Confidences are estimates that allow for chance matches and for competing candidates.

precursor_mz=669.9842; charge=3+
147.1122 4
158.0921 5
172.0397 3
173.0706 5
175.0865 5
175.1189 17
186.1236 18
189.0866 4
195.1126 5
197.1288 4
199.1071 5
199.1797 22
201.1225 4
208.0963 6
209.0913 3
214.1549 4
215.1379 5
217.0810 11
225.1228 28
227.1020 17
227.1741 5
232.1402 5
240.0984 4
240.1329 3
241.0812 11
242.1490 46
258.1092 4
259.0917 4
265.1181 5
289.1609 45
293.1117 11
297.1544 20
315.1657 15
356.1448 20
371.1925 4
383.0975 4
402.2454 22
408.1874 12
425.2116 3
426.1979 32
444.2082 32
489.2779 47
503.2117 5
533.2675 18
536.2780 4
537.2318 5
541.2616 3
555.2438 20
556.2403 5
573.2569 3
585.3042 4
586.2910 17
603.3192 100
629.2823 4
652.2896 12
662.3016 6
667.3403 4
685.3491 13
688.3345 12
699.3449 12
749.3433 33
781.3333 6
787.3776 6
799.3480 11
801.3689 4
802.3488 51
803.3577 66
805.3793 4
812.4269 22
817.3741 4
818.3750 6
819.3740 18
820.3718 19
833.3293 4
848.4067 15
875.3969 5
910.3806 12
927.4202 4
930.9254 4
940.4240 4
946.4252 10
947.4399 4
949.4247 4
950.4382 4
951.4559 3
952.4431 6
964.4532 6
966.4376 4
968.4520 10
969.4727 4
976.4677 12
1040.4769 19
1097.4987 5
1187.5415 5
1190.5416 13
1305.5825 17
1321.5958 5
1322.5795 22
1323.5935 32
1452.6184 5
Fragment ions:
  175.1189 y1
  232.1402 y2
  289.1609 y3
  402.2454 y4
  489.2779 y5
  603.3192 y6
  968.4520 y8
  1097.4987 y9
  1323.5935 y11
  662.3016 y11²⁺
  1452.6184 y12
  819.3740 y14²⁺
  242.1490 b2
  371.1925 b3
  685.3491 b6
  1040.4769 b9
  1187.5415 b10
  158.0921 y1-NH3
  585.3042 y6-H2O
  586.2910 y6-NH3
  950.4382 y8-H2O
  1305.5825 y11-H2O
  875.3969 y15-NH3²⁺
  225.1228 b2-NH3
  667.3403 b6-H2O
  214.1549 a2
  297.1544 int(EGK-H2O)
  315.1657 int(EGK)
  356.1448 int(EPE)
  444.2082 int(EGKE)
  503.2117 int(PEEF)
Possible peptides:
- IQEGKEPEEFW[+31.9898]NSLGGR [0.90]
Theoretical neutral mass: 2006.9334 Da | Precursor mass error: -1.3 ppm | Cleavages seen: 13 of 16 | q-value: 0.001 | From protein: Scinderin (Scin, Q60604) | Position in protein: 580-596 | Taxon: Mus musculus

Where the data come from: The sample analysed here came from Mus musculus. Experimental condition: strain: Pkd1 flox/flox; Pax8rtTA; TetOCre; material: primary kidney cell culture; extract: anti-Anks3 immunoprecipitate, 75 kDa gel band. Digested with trypsin. Instrument | Q Exactive Plus.